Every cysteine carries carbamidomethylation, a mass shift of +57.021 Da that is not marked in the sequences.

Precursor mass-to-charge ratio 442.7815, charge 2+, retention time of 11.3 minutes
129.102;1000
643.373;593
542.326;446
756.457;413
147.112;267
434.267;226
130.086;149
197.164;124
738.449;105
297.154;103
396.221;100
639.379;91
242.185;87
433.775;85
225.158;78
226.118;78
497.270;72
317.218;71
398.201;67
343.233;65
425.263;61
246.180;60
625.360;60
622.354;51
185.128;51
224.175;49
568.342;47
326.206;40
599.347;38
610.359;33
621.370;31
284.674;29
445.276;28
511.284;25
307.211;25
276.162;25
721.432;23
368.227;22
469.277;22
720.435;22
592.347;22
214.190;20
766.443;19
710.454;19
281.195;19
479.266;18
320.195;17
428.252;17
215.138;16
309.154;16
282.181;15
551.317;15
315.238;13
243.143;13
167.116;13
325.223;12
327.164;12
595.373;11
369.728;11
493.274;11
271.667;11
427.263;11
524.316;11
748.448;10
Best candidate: KLTPQAVK
Estimated confidence: very strong
Mods: none; Precursor error: -0.7 ppm; Matched intensity: 88%; Bond coverage: 7 of 7; Observed mass: 883.548 Da
Fragment matches: y1 147.112, y2 246.180, y3 317.218, y4 445.276, y5 542.326, y5++ 271.667, y6 643.373, y7 756.457, b2 242.185, b3 343.233, b5 568.342, b5++ 284.674, b6 639.379, b6++ 320.195, b7 738.449, b7++ 369.728, y1-H2O 129.102, y1-NH3 130.086, y4-H2O 427.263, y4-NH3 428.252, y6-H2O 625.360, b2-H2O 224.175, b2-NH3 225.158, b3-H2O 325.223, b3-NH3 326.206, b5-NH3 551.317, b5-NH3++ 276.162, b6-H2O 621.370, b6-NH3 622.354, b7-H2O 720.435, a2 214.190, a3 315.238, a7 710.454, prec-H2O++ 433.775, prec-NH3++ 434.267, int LT 215.138, int PQ 226.118, int PQA 297.154, int TPQ-H2O 309.154, int TPQ 327.164, int PQAV 396.221, int TPQA 398.201

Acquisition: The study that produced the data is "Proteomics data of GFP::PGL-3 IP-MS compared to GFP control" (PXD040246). organism=Caenorhabditis elegans. Peptides were produced with trypsin as the protease. The peptide ions were fragmented by HCD; the mass spectrometer was Orbitrap Exploris 480.